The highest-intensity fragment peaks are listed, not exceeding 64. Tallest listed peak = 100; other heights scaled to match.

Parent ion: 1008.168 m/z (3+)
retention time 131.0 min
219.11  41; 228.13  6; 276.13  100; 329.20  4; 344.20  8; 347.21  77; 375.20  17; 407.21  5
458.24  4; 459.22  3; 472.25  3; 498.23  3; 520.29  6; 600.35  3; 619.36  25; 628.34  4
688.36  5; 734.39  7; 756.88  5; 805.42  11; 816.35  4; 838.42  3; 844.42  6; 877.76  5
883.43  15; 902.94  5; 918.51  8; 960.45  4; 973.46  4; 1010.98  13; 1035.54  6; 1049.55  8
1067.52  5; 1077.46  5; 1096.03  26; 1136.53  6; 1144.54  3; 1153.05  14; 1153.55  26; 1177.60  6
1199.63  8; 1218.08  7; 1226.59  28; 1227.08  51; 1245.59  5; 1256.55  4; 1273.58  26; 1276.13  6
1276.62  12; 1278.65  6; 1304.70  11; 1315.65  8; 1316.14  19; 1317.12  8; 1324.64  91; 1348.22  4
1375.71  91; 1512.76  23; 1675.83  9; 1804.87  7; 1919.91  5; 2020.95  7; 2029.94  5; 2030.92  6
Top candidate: FAGVPVFNGLTDEYHPTQMLADVLTMR, probability 99%
PTMs: none; Chemical formula: C136H208N34O40S2; Calculated mass: 3021.4728 Da; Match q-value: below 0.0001; Residues the ladder does not order: F1-A2, T25-R27
Labelled peaks:
276.13	b3
1324.64	y23 2+
1375.71	y12
347.21	a4
219.11	b2
1226.59	y21 2+
1153.55	y20 2+ 13C
1096.03	y19 2+
619.36	y5
1512.76	y13
1316.14	y23-NH3 2+
375.20	b4
1153.05	y20 2+
1010.98	y17 2+
805.42	y7
1675.83	y14
1049.55	y9
1315.65	y23-H2O 2+
918.51	y8
344.20	internal PVF
734.39	y6
1804.87	y15
2020.95	y17
1218.08	y21-NH3 2+
1276.13	y22 2+
520.29	y4
228.13	internal AGV
1278.65	y11
1177.60	y10
756.88	y13 2+
1919.91	y16
1067.52	y18 2+
688.36	y12 2+
407.21	y3
902.94	y15 2+
458.24	internal PVFN
628.34	internal PVFNGL
960.45	y16 2+
838.42	y14 2+
1144.54	y20-NH3 2+
472.25	b5

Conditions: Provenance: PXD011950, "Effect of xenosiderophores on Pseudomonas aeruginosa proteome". Sample source (organism): Pseudomonas aeruginosa PAO1. Conditions of this sample: strain: PAO1; material: cell lysate; medium: iron-starvation medium. Enzymatic digestion was performed using trypsin. Spectra from Q Exactive.